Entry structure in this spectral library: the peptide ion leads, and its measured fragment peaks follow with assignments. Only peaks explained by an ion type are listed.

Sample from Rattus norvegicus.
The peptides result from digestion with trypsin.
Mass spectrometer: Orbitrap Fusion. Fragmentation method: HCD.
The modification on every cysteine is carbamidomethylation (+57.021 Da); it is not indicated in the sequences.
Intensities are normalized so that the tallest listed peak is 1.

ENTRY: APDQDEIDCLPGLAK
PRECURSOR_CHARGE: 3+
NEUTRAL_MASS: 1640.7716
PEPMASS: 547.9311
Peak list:
485.308 1.00 y5+
656.250 0.36 b6+
147.113 0.22 y1+
133.043 0.20 immonium C(cam)
129.102 0.19 y1-H2O+
873.450 0.18 y8+
758.427 0.16 y7+
884.369 0.16 b8+
169.097 0.16 b2+
769.341 0.15 b7+
598.390 0.15 y6+
243.159 0.15 y5++
268.166 0.14 LPG internal
141.103 0.14 a2+
218.150 0.12 y2+
388.256 0.10 y4+
456.173 0.10 PDQD internal
527.211 0.10 b5+
341.147 0.09 PDQ internal
412.181 0.08 b4+
201.123 0.08 y2-NH3+
1044.399 0.07 b9+
628.262 0.07 a6+
Match confidence: 99%